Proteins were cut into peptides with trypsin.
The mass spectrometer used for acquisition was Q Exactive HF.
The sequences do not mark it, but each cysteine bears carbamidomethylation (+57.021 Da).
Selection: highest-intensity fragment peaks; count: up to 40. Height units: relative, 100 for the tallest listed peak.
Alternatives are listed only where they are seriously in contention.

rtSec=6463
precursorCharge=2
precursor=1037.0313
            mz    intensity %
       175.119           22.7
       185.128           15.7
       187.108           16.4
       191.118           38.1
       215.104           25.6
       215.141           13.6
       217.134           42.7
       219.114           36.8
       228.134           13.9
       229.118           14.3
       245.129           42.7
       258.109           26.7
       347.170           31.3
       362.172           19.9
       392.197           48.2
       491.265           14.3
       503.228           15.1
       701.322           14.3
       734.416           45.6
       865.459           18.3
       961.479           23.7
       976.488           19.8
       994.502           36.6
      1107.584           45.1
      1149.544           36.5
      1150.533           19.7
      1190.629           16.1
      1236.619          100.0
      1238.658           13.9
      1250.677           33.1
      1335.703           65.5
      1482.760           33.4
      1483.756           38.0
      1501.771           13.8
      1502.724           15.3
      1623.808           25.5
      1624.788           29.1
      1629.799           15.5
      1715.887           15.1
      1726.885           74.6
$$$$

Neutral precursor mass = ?
Multiplying (m/z − 1.00728) by 2 gives a neutral mass of 2072.048 Da.

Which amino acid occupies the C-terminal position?
Arginine, i.e. R.

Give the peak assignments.
175.119: y1; 187.108: int SV; 191.118: a2; 217.134: int PF-28; 219.114: b2; 229.118: int VE; 245.129: int PF; 347.170: b3; 392.197: int PFF; 491.265: int PFFV; 734.416: y6; 865.459: y7; 976.488: y8-18; 994.502: y8; 1107.584: y9; 1236.619: y10; 1335.703: y11; 1482.760: y12; 1483.756: y12+i; 1726.885: y14

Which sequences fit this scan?
AFQPFFVELT[Formyl]MPYSVIR
Confidence: 90%

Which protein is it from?
Pregnancy zone protein (PZP, P20742), residues 794 to 810 (other genes whose proteins hold it: 1).